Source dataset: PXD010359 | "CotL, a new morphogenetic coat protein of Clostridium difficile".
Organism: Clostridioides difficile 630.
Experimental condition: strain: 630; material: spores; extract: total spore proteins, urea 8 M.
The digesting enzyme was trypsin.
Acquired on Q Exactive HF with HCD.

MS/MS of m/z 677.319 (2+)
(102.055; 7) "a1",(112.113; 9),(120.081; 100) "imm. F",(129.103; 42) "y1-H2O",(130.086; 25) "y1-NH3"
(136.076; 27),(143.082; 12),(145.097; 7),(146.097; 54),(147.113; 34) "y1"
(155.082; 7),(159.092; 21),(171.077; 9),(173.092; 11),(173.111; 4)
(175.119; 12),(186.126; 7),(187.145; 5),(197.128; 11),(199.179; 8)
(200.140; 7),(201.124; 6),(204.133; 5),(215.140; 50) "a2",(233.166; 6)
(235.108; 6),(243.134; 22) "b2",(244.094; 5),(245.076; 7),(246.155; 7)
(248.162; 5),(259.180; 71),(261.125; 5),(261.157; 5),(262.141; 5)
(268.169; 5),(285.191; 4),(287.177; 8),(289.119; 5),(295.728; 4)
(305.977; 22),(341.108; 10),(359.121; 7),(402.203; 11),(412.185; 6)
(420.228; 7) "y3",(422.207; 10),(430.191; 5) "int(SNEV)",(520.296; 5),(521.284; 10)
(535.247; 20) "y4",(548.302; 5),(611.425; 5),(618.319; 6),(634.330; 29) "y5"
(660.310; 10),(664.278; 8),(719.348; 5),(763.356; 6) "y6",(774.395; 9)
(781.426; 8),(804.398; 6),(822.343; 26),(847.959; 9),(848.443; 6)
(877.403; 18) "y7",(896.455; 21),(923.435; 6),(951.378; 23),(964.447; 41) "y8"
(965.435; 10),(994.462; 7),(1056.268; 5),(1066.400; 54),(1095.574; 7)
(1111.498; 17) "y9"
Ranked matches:
#1 ELFSNEVDC[+57.0215]IK (0.99)
Mods: carbamidomethylation on C9
Chemical formula: C58H92N14O21S
Explained intensity: 38%
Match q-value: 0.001
Taxon: Clostridioides difficile
Order not shown by the fragments: E1-L2, C9-I10